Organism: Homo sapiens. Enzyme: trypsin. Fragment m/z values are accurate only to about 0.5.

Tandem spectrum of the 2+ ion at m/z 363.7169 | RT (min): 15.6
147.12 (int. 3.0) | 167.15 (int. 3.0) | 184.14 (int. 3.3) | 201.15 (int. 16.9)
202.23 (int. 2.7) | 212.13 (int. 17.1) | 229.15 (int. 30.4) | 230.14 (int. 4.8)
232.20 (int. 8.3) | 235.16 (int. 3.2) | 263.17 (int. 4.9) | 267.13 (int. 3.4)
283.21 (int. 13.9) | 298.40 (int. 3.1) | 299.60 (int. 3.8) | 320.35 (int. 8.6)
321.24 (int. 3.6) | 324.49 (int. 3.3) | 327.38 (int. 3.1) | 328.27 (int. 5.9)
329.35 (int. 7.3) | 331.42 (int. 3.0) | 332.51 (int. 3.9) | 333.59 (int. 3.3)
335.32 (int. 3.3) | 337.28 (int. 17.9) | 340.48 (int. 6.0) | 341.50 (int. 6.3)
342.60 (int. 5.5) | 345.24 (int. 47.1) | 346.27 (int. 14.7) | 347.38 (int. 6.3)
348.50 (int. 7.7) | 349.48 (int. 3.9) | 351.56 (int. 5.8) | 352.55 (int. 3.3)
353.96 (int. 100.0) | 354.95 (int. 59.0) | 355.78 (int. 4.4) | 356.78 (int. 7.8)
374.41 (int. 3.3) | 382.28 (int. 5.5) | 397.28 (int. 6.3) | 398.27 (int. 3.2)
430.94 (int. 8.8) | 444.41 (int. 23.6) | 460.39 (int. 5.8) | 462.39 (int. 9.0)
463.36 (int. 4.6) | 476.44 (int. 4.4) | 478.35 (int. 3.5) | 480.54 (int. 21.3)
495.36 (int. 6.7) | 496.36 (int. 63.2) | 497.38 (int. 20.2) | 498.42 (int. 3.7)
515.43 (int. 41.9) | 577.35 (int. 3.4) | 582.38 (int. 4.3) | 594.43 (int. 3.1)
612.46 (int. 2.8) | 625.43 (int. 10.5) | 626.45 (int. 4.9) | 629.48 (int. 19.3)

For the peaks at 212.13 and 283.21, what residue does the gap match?
Peak-to-peak difference 71.08; matches alanine (A), residue mass 71.04.

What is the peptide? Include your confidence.
PNAVLGR
P(correct): 99%
Close rivals: none in contention

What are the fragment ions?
[(184.14, "a(2)"), (212.13, "b(2)"), (232.20, "y(2)"), (283.21, "b(3)"), (328.27, "y(3)-NH3"), (345.24, "y(3)"), (382.28, "b(4)"), (444.41, "y(4)"), (478.35, "b(5)-NH3"), (495.36, "b(5)"), (515.43, "y(5)"), (629.48, "y(6)")]

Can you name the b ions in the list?
b2, b3, b4 and b5.

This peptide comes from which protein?
Ribosome biogenesis protein BOP1 (BOP1, Q14137), residues 289 to 295.